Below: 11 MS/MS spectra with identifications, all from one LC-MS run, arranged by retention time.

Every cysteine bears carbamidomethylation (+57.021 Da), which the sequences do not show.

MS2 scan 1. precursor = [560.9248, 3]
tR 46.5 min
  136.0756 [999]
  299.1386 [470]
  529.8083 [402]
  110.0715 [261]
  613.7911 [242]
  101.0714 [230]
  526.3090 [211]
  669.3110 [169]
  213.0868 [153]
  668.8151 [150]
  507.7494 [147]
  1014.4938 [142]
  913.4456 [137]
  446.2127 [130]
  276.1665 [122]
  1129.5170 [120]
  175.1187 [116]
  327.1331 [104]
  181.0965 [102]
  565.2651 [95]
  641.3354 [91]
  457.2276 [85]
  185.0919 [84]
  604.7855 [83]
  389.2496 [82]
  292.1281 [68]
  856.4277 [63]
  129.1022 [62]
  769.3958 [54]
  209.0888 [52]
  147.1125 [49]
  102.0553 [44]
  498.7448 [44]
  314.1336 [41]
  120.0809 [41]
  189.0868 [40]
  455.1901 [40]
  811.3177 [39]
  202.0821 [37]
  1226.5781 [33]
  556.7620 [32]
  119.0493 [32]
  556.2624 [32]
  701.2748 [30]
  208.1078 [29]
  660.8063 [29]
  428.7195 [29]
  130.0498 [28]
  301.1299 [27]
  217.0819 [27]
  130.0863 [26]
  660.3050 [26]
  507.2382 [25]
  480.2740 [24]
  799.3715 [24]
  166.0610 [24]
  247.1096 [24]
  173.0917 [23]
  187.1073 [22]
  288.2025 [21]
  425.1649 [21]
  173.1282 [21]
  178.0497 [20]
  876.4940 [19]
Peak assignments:
  175.1187 y1 +R
  276.1665 y2 +T
  389.2496 y3 +I
  526.3090 y4 +H
  641.3354 y5 +D
  769.3958 y6 +Q
  856.4277 y7 +S
  428.7195 y7²⁺
  913.4456 y8 +G
  457.2276 y8²⁺
  1014.4938 y9 +T
  507.7494 y9²⁺
  1129.5170 y10 +D
  565.2651 y10²⁺
  1226.5781 y11 +P
  613.7911 y11²⁺
  327.1331 b2 +YY
  455.1901 b3 +Q
  498.7448 y9-H2O²⁺
  556.2624 y10-H2O²⁺
  604.7855 y11-H2O²⁺
  668.8151 y12-H2O²⁺
  669.3110 y12-NH3²⁺
  299.1386 a2
  185.0919 int. PD-CO
  189.0868 int. DT-CO
  213.0868 int. PD
  217.0819 int. DT
  292.1281 int. YQ
  314.1336 int. PDT
  101.0714 imm Q
  110.0715 imm H
  136.0756 imm Y
  556.7620 y10-H2O²⁺ M+1
Best candidate: YYQPDTGSQDHITR
Estimated confidence: very strong, 99%
Alternatives: none in contention
Formula: C72H105N21O26
Error: -0.8 ppm
Organism: Aedes aegypti
Stretches of unproven order: none

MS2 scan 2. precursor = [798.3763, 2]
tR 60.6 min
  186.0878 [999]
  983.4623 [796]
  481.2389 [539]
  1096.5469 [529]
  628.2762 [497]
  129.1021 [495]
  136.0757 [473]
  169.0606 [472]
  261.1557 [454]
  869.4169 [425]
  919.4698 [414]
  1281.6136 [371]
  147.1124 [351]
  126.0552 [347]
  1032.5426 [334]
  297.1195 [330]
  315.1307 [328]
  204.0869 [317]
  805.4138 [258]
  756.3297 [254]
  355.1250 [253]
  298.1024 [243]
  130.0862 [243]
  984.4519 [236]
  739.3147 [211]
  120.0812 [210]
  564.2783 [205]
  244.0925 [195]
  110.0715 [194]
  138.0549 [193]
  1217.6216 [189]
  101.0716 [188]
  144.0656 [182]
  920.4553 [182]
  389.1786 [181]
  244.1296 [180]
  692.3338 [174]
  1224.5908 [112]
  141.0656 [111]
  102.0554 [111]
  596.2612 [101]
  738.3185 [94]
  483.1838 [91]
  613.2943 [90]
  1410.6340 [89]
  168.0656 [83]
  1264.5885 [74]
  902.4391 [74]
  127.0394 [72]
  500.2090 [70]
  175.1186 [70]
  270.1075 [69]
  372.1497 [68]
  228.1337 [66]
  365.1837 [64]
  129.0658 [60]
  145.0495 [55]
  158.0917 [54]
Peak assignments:
  147.1124 y1 +K
  261.1557 y2 +N
  481.2389 y4 +GY
  628.2762 y5 +M(+15.99)
  756.3297 y6 +Q
  869.4169 y7 +L
  983.4623 y8 +N
  1096.5469 y9 +L
  1224.5908 y10 +Q
  1281.6136 y11 +G
  186.0878 b2 +AN
  315.1307 b3 +E
  372.1497 b4 +G
  500.2090 b5 +Q
  613.2943 b6 +L
  129.1021 y1-H2O
  130.0862 y1-NH3
  244.1296 y2-NH3
  564.2783 y5-CH4SO
  692.3338 y6-CH4SO
  739.3147 y6-NH3
  805.4138 y7-CH4SO
  1032.5426 y9-CH4SO
  1217.6216 y11-CH4SO
  1264.5885 y11-NH3
  169.0606 b2-NH3
  297.1195 b3-H2O
  298.1024 b3-NH3
  355.1250 b4-NH3
  483.1838 b5-NH3
  596.2612 b6-NH3
  158.0917 a2
  228.1337 int. LN
  244.0925 int. NE
  101.0716 imm Q
  102.0554 imm E
  136.0757 imm Y
Best candidate: ANEGQLNLQM(+15.99)GYNK
Estimated confidence: very strong, 99%
Alternatives: none in contention
Formula: C66H106N20O24S
Error: -1.8 ppm
Organism: Aedes aegypti
Stretches of unproven order: A1-N2, G11-Y12

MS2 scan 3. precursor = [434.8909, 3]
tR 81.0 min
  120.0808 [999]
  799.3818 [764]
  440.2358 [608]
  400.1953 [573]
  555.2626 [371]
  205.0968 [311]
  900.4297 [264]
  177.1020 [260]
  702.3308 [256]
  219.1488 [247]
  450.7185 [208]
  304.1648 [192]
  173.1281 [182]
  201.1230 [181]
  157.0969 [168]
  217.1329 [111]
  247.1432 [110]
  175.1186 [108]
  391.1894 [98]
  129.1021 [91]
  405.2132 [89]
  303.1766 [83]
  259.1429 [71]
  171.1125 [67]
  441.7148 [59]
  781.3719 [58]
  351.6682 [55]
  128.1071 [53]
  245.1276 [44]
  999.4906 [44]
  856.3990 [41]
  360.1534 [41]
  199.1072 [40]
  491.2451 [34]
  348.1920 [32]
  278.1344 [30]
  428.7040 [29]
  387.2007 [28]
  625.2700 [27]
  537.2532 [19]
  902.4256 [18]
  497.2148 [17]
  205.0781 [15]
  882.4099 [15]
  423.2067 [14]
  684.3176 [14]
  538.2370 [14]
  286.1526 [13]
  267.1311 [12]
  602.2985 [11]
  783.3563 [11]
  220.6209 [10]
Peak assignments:
  175.1186 y1 +R
  303.1766 y2 +Q
  440.2358 y3 +H
  220.6209 y3²⁺
  555.2626 y4 +D
  278.1344 y4²⁺
  702.3308 y5 +F
  351.6682 y5²⁺
  799.3818 y6 +P
  400.1953 y6²⁺
  900.4297 y7 +T
  450.7185 y7²⁺
  999.4906 y8 +V
  602.2985 y10²⁺ +GF
  157.0969 b2 +VG
  304.1648 b3 +F
  423.2067 y3-NH3
  537.2532 y4-H2O
  538.2370 y4-NH3
  684.3176 y5-H2O
  781.3719 y6-H2O
  391.1894 y6-H2O²⁺
  441.7148 y7-H2O²⁺
  491.2451 y8-H2O²⁺
  286.1526 b3-H2O
  129.1021 a2
  171.1125 int. TP-CO
  173.1281 int. VT-CO
  177.1020 int. GF-CO
  199.1072 int. TP
  201.1230 int. VT
  205.0968 int. GF
  217.1329 int. PF-CO
  219.1488 int. FV-CO
  245.1276 int. PF
  247.1432 int. FV
  348.1920 int. FVT
  360.1534 int. PFD
  405.2132 int. GFVT
  497.2148 int. PFDH
  625.2700 int. PFDHQ
  120.0808 imm F
Best candidate: VGFVTPFDHQR
Estimated confidence: very strong, 99%
Alternatives: none in contention
Formula: C60H87N17O16
Error: -0.6 ppm
Stretches of unproven order: none

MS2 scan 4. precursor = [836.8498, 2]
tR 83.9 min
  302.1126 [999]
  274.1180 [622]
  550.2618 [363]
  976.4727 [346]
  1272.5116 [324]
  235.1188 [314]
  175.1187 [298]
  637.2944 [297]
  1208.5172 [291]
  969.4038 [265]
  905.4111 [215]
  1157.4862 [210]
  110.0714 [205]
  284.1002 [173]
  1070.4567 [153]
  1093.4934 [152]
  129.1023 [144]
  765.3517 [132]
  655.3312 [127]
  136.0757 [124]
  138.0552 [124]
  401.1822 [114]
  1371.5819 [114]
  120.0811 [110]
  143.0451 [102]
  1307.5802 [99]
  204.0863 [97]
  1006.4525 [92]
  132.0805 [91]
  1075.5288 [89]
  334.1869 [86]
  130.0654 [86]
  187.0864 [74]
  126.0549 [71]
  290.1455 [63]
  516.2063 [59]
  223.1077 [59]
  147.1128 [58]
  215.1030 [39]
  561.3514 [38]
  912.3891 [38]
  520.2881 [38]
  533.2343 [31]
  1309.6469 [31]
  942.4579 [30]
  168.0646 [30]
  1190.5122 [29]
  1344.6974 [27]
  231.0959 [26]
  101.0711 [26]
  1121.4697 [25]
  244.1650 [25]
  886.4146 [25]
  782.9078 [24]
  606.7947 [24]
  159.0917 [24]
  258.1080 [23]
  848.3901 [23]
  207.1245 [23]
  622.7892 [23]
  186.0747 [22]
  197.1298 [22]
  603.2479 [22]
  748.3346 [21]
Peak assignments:
  175.1187 y1 +R
  290.1455 y2 +D
  550.2618 y4 +PY
  637.2944 y5 +S
  765.3517 y6 +Q
  912.3891 y7 +M(+15.99)
  969.4038 y8 +G
  1070.4567 y9 +T
  1157.4862 y10 +S
  1272.5116 y11 +D
  1371.5819 y12 +V
  302.1126 b2 +DW
  401.1822 b3 +V
  516.2063 b4 +D
  533.2343 y4-NH3
  848.3901 y7-CH4SO
  905.4111 y8-CH4SO
  1006.4525 y9-CH4SO
  1093.4934 y10-CH4SO
  1208.5172 y11-CH4SO
  1307.5802 y12-CH4SO
  284.1002 b2-H2O
  274.1180 a2
  215.1030 int. VD
  101.0711 imm Q
  136.0757 imm Y
  159.0917 imm W
Best candidate: DWVDSTGM(+15.99)QSPYDR
Estimated confidence: very strong, 99%
Alternatives: none in contention
Formula: C70H101N19O27S
Error: +0.9 ppm
Stretches of unproven order: D1-W2, P11-Y12

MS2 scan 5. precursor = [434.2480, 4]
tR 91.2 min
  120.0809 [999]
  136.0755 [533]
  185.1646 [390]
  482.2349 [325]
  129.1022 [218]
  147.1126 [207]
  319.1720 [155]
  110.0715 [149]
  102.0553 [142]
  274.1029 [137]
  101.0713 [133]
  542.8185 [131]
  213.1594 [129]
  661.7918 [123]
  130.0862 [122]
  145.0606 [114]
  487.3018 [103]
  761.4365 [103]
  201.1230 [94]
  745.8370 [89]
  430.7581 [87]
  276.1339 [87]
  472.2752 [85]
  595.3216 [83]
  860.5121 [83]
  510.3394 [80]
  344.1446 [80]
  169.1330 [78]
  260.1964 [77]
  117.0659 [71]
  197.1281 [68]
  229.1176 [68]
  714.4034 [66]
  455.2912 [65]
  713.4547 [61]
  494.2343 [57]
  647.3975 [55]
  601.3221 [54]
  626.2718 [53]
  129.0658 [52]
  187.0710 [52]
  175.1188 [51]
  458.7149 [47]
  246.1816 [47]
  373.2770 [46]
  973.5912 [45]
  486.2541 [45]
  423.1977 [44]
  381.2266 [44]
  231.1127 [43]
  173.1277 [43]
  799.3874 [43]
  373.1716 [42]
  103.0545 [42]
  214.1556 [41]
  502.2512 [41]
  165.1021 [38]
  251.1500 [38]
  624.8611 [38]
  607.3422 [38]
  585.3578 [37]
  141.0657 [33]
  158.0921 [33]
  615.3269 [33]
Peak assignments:
  147.1126 y1 +K
  260.1964 y2 +L
  373.2770 y3 +L
  510.3394 y4 +H
  647.3975 y5 +H
  761.4365 y6 +N
  381.2266 y6²⁺
  860.5121 y7 +V
  430.7581 y7²⁺
  973.5912 y8 +I
  487.3018 y8²⁺
  624.8611 y10²⁺ +FQ
  213.1594 b2 +VL
  486.2541 b5 +SGE
  129.1022 y1-H2O
  130.0862 y1-NH3
  542.8185 y9-NH3²⁺
  185.1646 a2
  117.0659 int. SG-CO
  145.0606 int. SG
  173.1277 int. LS-CO
  187.0710 int. GE
  201.1230 int. LS
  251.1500 int. HL
  274.1029 int. SGE
  276.1339 int. FQ
  502.2512 int. NHHL
  101.0713 imm Q
  102.0553 imm E
  110.0715 imm H
  120.0809 imm F
Best candidate: VLSGEFQIVNHHLLK
Estimated confidence: very strong, 99%
Alternatives: none in contention
Formula: C80H128N22O21
Error: +0.3 ppm
Stretches of unproven order: V1-L2, S3-E5, F6-Q7

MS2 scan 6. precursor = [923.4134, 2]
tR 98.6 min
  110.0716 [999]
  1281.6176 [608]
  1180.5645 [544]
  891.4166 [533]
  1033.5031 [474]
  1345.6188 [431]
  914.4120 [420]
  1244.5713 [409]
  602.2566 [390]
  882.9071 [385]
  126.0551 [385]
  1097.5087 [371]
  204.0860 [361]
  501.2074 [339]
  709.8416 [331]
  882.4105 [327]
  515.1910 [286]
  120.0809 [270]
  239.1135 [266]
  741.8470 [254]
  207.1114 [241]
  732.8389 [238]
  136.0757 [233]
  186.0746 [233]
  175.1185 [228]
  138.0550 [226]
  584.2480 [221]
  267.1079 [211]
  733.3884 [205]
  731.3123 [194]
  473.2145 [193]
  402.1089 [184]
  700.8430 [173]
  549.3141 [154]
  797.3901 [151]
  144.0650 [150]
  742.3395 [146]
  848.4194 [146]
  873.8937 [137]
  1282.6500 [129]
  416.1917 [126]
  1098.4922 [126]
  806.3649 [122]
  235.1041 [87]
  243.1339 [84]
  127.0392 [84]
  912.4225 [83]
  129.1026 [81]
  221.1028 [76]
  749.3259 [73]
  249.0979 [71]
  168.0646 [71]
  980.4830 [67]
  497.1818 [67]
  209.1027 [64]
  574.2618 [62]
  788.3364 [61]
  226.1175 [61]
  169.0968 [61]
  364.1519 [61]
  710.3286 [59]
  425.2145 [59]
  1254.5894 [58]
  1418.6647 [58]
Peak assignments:
  175.1185 y1 +R
  549.3141 y5
  797.3901 y7 +M(+15.99)T
  912.4225 y8 +D
  1097.5087 y10 +GQ
  1244.5713 y11 +F
  1345.6188 y12 +T
  741.8470 y13²⁺ +H
  806.3649 y14²⁺ +E
  235.1041 b2 +SF
  364.1519 b3 +E
  501.2074 b4 +H
  602.2566 b5 +T
  749.3259 b6 +F
  848.4194 y8-CH4SO
  1033.5031 y10-CH4SO
  1281.6176 y12-CH4SO
  709.8416 y13-CH4SO²⁺
  732.8389 y13-H2O²⁺
  584.2480 b5-H2O
  731.3123 b6-H2O
  788.3364 b7-H2O
  207.1114 a2
  473.2145 a4
  574.2618 a5
  891.4166 p-CH4SO²⁺
  914.4120 p-H2O²⁺
  221.1028 int. HT-H2O
  239.1135 int. HT
  249.0979 int. EH-H2O
  267.1079 int. EH
  110.0716 imm H
  120.0809 imm F
Best candidate: SFEHTFGQDM(+15.99)TGFGLR
Estimated confidence: very strong, 99%
Alternatives: none in contention
Formula: C81H116N22O26S
Error: -1.6 ppm
Stretches of unproven order: S1-F2, G7-Q8, M10-T11, G12-L15

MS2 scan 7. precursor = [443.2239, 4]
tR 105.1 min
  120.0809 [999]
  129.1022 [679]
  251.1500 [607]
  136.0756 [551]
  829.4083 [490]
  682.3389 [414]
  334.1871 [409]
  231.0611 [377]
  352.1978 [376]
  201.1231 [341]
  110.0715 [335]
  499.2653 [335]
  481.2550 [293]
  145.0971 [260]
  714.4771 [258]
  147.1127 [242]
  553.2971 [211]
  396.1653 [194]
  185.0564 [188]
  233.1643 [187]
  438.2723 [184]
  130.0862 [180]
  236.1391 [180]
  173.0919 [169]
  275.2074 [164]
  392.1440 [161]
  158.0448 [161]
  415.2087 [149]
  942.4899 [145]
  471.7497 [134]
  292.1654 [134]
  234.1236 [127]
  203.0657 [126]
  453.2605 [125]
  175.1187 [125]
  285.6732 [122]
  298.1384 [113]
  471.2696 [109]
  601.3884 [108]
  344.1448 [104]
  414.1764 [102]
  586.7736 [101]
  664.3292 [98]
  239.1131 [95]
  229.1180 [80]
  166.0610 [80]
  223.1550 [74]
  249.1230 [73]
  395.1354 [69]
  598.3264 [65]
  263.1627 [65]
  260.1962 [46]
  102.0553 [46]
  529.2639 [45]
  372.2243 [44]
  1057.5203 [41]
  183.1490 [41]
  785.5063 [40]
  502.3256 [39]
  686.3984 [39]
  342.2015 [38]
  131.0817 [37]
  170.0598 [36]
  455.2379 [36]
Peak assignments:
  147.1127 y1 +K
  275.2074 y2 +K
  438.2723 y3 +Y
  553.2971 y4 +D
  682.3389 y5 +E
  829.4083 y6 +F
  415.2087 y6²⁺
  942.4899 y7 +L
  471.7497 y7²⁺
  1057.5203 y8 +D
  529.2639 y8²⁺
  586.7736 y9²⁺ +D
  251.1500 b2 +LH
  352.1978 b3 +T
  499.2653 b4 +F
  129.1022 y1-H2O
  130.0862 y1-NH3
  664.3292 y5-H2O
  334.1871 b3-H2O
  481.2550 b4-H2O
  223.1550 a2
  471.2696 a4
  201.1231 int. DL-CO
  203.0657 int. DD-CO
  229.1180 int. DL
  231.0611 int. DD
  239.1131 int. HT
  249.1230 int. TF
  292.1654 int. YK
  344.1448 int. DDL
  392.1440 int. FED
  102.0553 imm E
  110.0715 imm H
  120.0809 imm F
  136.0756 imm Y
Best candidate: LHTFVDDLFEDYKK
Estimated confidence: very strong, 99%
Alternatives: none in contention
Formula: C83H120N18O25
Error: -0.4 ppm
Stretches of unproven order: L1-H2

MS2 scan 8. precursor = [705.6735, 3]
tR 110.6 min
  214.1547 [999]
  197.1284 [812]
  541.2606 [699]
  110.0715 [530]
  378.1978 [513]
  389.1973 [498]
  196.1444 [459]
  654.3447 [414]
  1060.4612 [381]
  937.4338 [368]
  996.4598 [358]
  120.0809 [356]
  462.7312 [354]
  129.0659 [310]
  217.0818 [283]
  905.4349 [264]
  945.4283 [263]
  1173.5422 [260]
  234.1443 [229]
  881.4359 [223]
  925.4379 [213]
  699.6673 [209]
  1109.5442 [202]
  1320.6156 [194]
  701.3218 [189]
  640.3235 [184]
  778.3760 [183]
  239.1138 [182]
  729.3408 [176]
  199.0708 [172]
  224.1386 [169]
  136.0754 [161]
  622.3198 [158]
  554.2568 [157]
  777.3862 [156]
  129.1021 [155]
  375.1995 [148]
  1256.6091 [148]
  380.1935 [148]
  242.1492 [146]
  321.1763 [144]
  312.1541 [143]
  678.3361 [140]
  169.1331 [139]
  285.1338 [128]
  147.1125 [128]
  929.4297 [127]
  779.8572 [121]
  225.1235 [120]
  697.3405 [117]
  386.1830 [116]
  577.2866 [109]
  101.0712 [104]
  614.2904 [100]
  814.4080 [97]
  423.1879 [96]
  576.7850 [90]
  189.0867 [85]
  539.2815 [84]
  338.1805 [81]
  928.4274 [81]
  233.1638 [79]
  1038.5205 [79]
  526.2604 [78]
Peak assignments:
  147.1125 y1 +K
  234.1443 y2 +S
  321.1763 y3 +S
  378.1978 y4 +G
  541.2606 y5 +Y
  654.3447 y6 +I
  945.4283 y9 +GSM(+15.99)
  1060.4612 y10 +D
  1173.5422 y11 +I
  1320.6156 y12 +F
  729.3408 y13²⁺ +H
  779.8572 y14²⁺ +T
  937.4338 y17²⁺ +SEV
  242.1492 b2 +QI
  129.1021 y1-H2O
  881.4359 y9-CH4SO
  996.4598 y10-CH4SO
  1109.5442 y11-CH4SO
  1256.6091 y12-CH4SO
  697.3405 y13-CH4SO²⁺
  905.4349 y17-CH4SO²⁺
  928.4274 y17-H2O²⁺
  224.1386 b2-H2O
  225.1235 b2-NH3
  312.1541 b3-NH3
  539.2815 b5-H2O
  640.3235 b6-H2O
  777.3862 b7-H2O
  778.3760 b7-NH3
  389.1973 b7-H2O²⁺
  925.4379 b8-NH3
  462.7312 b8-H2O²⁺
  1038.5205 b9-NH3
  576.7850 b10-H2O²⁺
  101.0712 a1
  214.1547 a2
  699.6673 p-H2O³⁺
  189.0867 int. SE-CO
  199.0708 int. SE-H2O
  217.0818 int. SE
  239.1138 int. TH
  285.1338 int. HF
  338.1805 int. VTH
  386.1830 int. THF
  110.0715 imm H
  120.0809 imm F
  136.0754 imm Y
  577.2866 b10-H2O²⁺ M+1
Best candidate: QISEVTHFIDGSM(+15.99)IYGSSK
Estimated confidence: very strong, 99%
Alternatives: none in contention
Formula: C92H143N23O32S
Error: -0.2 ppm
Stretches of unproven order: Q1-I2, S3-V5, G11-M13

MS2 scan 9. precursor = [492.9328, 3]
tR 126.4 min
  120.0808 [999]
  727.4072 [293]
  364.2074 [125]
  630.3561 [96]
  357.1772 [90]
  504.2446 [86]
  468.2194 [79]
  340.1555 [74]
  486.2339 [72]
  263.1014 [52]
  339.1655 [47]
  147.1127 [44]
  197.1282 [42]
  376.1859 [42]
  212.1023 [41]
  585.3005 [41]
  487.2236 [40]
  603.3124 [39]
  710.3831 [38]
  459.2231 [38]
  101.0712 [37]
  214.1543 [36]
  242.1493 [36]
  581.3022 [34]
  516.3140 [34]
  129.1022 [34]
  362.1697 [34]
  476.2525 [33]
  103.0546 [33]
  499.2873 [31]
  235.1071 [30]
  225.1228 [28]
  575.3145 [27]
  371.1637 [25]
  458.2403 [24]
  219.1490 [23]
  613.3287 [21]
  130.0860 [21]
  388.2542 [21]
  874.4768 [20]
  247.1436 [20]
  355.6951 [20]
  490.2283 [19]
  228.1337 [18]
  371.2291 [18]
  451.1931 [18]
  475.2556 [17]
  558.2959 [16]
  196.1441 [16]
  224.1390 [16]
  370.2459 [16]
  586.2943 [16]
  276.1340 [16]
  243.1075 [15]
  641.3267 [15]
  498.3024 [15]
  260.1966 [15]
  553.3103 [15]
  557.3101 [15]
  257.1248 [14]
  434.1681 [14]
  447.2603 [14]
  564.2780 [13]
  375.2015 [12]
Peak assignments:
  147.1127 y1 +K
  260.1966 y2 +L
  388.2542 y3 +Q
  516.3140 y4 +Q
  630.3561 y5 +N
  727.4072 y6 +P
  364.2074 y6²⁺
  874.4768 y7 +F
  242.1493 b2 +QL
  357.1772 b3 +D
  504.2446 b4 +F
  603.3124 b5 +V
  129.1022 y1-H2O
  130.0860 y1-NH3
  370.2459 y3-H2O
  371.2291 y3-NH3
  498.3024 y4-H2O
  499.2873 y4-NH3
  613.3287 y5-NH3
  710.3831 y6-NH3
  355.6951 y6-NH3²⁺
  224.1390 b2-H2O
  225.1228 b2-NH3
  339.1655 b3-H2O
  486.2339 b4-H2O
  585.3005 b5-H2O
  101.0712 a1
  214.1543 a2
  476.2525 a4
  575.3145 a5
  212.1023 int. PN
  219.1490 int. FV-CO
  235.1071 int. DF-CO
  243.1075 int. NQ
  247.1436 int. FV
  257.1248 int. QQ
  263.1014 int. DF
  362.1697 int. DFV
  371.1637 int. NQQ
  376.1859 int. LDF
  458.2403 int. VFPN
  468.2194 int. PNQQ
  475.2556 int. LDFV
  581.3022 int. PNQQL
  120.0808 imm F
Best candidate: QLDFVFPNQQLK
Estimated confidence: very strong, 99%
Alternatives: none in contention
Formula: C69H105N17O19
Error: -0.5 ppm
Stretches of unproven order: Q1-L2

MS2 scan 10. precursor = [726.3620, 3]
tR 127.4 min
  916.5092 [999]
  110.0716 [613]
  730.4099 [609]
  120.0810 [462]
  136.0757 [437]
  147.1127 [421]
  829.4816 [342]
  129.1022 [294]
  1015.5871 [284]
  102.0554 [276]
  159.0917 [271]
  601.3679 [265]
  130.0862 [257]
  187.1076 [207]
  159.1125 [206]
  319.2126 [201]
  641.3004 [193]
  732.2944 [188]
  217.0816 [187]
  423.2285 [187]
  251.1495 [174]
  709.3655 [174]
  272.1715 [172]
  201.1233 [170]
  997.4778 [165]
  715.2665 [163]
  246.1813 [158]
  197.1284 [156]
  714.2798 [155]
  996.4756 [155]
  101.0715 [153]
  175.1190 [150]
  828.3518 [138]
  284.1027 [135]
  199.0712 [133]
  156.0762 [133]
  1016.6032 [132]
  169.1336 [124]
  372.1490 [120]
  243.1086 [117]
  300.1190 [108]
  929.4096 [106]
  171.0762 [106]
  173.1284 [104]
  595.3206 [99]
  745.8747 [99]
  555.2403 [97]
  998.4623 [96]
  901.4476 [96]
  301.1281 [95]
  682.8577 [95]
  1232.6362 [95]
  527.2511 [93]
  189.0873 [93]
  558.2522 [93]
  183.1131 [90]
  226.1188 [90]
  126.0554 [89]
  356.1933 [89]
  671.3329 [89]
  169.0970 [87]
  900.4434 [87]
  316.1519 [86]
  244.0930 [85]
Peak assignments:
  147.1127 y1 +K
  246.1813 y2 +V
  601.3679 y5 +NQL
  730.4099 y6 +E
  829.4816 y7 +V
  916.5092 y8 +S
  1015.5871 y9 +V
  301.1281 b2 +WN
  732.2944 b6
  129.1022 y1-H2O
  130.0862 y1-NH3
  284.1027 b2-NH3
  714.2798 b6-H2O
  715.2665 b6-NH3
  828.3518 b7-NH3
  316.1519 int. SEV
  356.1933 int. NQL
  372.1490 int. ENQ
  101.0715 imm Q
  102.0554 imm E
  159.0917 imm W
Best candidate: WNTDNTLTSEVSVENQLVK
Estimated confidence: very strong, 99%
Alternatives: none in contention
Formula: C93H149N25O35
Error: -0.3 ppm
Organism: Aedes aegypti
Stretches of unproven order: W1-N2, T3-T6, L7-E10, N15-L17

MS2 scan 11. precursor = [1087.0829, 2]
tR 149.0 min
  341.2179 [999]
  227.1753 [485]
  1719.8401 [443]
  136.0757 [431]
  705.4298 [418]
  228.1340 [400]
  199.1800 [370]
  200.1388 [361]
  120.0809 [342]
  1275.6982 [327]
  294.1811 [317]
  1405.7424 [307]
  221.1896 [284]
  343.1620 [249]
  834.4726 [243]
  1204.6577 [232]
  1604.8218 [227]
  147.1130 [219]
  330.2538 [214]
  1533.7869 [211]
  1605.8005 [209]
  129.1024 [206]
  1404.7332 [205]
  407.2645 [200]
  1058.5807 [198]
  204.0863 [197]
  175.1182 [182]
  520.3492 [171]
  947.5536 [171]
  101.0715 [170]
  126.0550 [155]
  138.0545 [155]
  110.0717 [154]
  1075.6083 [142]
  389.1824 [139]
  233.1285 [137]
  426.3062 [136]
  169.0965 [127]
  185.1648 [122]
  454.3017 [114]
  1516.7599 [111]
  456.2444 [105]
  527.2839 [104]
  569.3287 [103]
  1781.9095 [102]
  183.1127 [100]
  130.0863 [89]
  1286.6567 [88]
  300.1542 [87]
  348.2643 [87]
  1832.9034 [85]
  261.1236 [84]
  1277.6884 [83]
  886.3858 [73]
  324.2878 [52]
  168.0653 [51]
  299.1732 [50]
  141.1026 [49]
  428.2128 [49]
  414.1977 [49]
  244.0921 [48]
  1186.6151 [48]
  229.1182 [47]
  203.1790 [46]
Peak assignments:
  147.1130 y1 +K
  294.1811 y2 +F
  407.2645 y3 +L
  520.3492 y4 +L
  705.4298 y6 +GQ
  834.4726 y7 +E
  947.5536 y8 +L
  1075.6083 y9 +Q
  1204.6577 y10 +E
  1275.6982 y11 +A
  1404.7332 y12 +E
  1533.7869 y13 +E
  1604.8218 y14 +A
  1719.8401 y15 +D
  227.1753 b2 +LL
  341.2179 b3 +N
  454.3017 b4 +I
  569.3287 b5 +D
  129.1024 y1-H2O
  130.0863 y1-NH3
  1058.5807 y9-NH3
  1516.7599 y13-NH3
  199.1800 a2
  426.3062 a4
  200.1388 int. LN-CO
  228.1340 int. LN
  229.1182 int. ID
  299.1732 int. GQL
  300.1542 int. IDA
  343.1620 int. NID
  414.1977 int. NIDA
  428.2128 int. QLEG
  456.2444 int. LNID
  101.0715 imm Q
  120.0809 imm F
  1405.7424 y12 M+1
Best candidate: LLNIDAEEAEQLEGQLLFK
Estimated confidence: strong, 90%
Alternatives: none in contention
Formula: C97H157N23O33
Error: +9.1 ppm
Stretches of unproven order: G14-Q15

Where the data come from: organism=Aedes aegypti aegypti. Aedes aegypti females were injected with dsRNA against eggshell organizing factor 1 (EOF1) or a firefly luciferase control, then blood fed. Eggshells from mature follicles were isolated and their proteins compared by proteomics to find proteins changed by EOF1 knockdown. The sample: material: eggshell from mature ovarian follicles; extract: 6 M guanidine hydrochloride extraction, gel band; time: 4 days after blood meal. The protease here was trypsin. Data were collected on Q Exactive Plus.